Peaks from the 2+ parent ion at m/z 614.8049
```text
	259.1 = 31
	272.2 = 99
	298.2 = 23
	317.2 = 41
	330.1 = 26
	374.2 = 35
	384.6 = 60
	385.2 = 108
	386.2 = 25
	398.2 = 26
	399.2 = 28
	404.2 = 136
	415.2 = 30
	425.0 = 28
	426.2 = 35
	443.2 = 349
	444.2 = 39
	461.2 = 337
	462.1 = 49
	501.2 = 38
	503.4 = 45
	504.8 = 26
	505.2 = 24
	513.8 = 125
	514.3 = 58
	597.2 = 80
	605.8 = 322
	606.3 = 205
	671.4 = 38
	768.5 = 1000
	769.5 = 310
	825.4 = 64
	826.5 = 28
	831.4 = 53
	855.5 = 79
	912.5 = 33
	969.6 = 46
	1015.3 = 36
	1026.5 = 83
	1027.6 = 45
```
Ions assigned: 404.2 y4, 503.4 y5, 671.4 y7, 768.5 y8, 385.2 y8^2, 855.5 y9, 969.6 y11, 1026.5 y12, 513.8 y12^2, 374.2 b5, 461.2 b6, 825.4 b10, 443.2 b6-H2O, 605.8 precursor-H2O^2, 462.1 b6 iso1, 769.5 y8 iso1, 826.5 b10 iso1, 1027.6 y12 iso1
Call: AMGGGSPPAVSAAR (confidence 0.99)
Mods: none
Error: -6.3 ppm
Source protein: tRNA-binding domain-containing protein (AB1Y20_002728, A0AB34J9X1)
Protein's organism: Prymnesium parvum
Observed mass: 1227.595 Da
Stretches of unproven order: A1-M2, P8-A9, S11-R14

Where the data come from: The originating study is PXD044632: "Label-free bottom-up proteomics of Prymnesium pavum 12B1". The biological material was derived from Prymnesium parvum. Recorded for this sample: strain: 12B1; material: lyophilized cell pellet; extract: tryptic peptides (urea/SDS lysate). Enzyme: trypsin. Instrument: Orbitrap Fusion (fragmentation by CID). Fragment masses are of low resolution, good to about 0.5 m/z.